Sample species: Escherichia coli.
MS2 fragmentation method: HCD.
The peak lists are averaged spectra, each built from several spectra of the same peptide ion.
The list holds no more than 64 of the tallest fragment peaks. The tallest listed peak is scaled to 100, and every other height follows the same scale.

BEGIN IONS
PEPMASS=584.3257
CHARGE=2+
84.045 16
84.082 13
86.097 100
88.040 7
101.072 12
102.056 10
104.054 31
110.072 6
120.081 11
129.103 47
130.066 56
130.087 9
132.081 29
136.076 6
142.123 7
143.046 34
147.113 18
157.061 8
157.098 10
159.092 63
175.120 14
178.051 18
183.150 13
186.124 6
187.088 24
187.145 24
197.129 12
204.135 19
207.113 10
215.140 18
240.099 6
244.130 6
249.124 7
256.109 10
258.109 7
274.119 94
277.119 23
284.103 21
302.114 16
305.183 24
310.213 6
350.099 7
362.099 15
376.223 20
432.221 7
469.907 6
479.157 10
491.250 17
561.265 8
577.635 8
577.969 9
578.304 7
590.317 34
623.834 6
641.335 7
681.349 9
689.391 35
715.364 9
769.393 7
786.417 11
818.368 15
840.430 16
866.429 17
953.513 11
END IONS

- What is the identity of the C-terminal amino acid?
  Lysine (K)

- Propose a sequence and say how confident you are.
  LTLAQSMYLK
Conf.: 0.99
Alternatives: none found

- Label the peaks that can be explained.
  84.05 (Q-NH3 immonium), 84.08 (K-NH3 immonium), 86.10 (L/I immonium), 101.07 (Q immonium), 104.05 (M immonium), 129.10 (y1-H2O), 130.09 (y1-NH3), 136.08 (Y immonium), 147.11 (y1), 187.15 (a2), 197.13 (b2-H2O), 215.14 (b2), 310.21 (b3-H2O), 641.34 (y5), 769.39 (y6), 840.43 (y7), 953.51 (y8)

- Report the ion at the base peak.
  m/z 86.097 is assigned as L/I immonium, that is, the immonium ion of leucine or isoleucine.